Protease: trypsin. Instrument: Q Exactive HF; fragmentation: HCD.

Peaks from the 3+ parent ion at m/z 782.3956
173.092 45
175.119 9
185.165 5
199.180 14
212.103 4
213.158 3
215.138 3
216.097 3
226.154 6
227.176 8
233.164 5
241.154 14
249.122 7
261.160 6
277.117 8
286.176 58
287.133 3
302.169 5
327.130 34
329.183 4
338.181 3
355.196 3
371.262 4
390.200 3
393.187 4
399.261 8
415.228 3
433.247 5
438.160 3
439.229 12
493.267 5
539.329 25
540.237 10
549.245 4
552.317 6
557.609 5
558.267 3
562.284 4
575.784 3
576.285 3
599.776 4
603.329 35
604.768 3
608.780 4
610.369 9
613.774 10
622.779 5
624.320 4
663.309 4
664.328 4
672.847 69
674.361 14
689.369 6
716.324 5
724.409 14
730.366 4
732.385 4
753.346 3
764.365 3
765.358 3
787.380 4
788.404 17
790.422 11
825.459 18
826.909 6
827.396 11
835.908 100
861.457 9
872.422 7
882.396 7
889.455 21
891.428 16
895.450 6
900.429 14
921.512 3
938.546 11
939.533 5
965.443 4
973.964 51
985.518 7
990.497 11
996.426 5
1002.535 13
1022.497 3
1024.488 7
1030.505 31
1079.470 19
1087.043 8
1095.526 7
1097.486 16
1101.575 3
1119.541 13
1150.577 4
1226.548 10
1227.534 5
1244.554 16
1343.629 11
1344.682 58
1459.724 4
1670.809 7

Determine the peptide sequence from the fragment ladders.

Precursor (3+) at m/z 782.3956: neutral mass 2344.165 Da.

y-ion series, C-terminus onward, starting at 19.018 (water plus a proton):
y1 175.119: +156.101 = R
y2 338.181: +163.062 = Y
y3 439.229: +101.048 = T
y4 552.317: +113.088 = L/I
y5 689.369: +137.052 = H
y6 790.422: +101.053 = T
y7 861.457: +71.035 = A
y8 990.497: +129.040 = E
y9 1119.541: +129.044 = E
y11 1344.682: +225.141 = possibly K + P (order not shown)
y12 1459.724: +115.042 = D
y14 1670.809: +211.085 = possibly N + P (order not shown)
What remains between the final y ion and the whole peptide (MH+)? 674.36 = a gap that this step does not resolve

b series, N-terminal residue first, counted from a proton (1.007):
b2 173.092: +172.085 = possibly A + T (order not shown)
b3 286.176: +113.084 = L/I
b4 399.261: +113.085 = L/I

b 399.261 plus y 1670.809 differs from the neutral mass plus two protons by 276.11 = possibly E + F (order not shown)

These singly charged ions give only part of the sequence: {172.085}LL{276.11}{211.085}D{225.141}EEATHLTYR. Each L may be isoleucine.

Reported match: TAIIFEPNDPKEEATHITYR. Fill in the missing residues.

Gap 172.085 -> TA (172.085)
Gap 276.11 -> FE (276.111)
Gap 211.085 -> PN (211.096)
Gap 225.141 -> PK (225.148)
Peptide mass: 2344.170 Da (calculated).

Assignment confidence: 99%
Peak annotations: b2 = 173.092 | y1 = 175.119 | internal-II-CO = 199.180 | internal-PN = 212.103 | internal-IT = 215.138 | internal-PK = 226.154 | internal-II = 227.176 | internal-IF-CO = 233.164 | internal-FE-CO = 249.122 | internal-IF = 261.160 | internal-FE = 277.117 | b3 = 286.176 | internal-PND = 327.130 | y2 = 338.181 | internal-PKE = 355.196 | a4 = 371.262 | internal-IFE = 390.200 | b4 = 399.261 | y3 = 439.229 | y4 = 552.317 | y10++ = 624.320 | y11-NH3++ = 664.328 | y11++ = 672.847 | y5 = 689.369 | y12++ = 730.366 | y13++ = 787.380 | y6 = 790.422 | y14-H2O++ = 826.909 | y14-NH3++ = 827.396 | y14++ = 835.908 | y7 = 861.457 | y15-H2O++ = 891.428 | y15++ = 900.429 | y16-NH3++ = 965.443 | y16++ = 973.964 | y8 = 990.497 | y17++ = 1030.505 | y18++ = 1087.043 | y9 = 1119.541 | y11 = 1344.682 | y12 = 1459.724 | y14 = 1670.809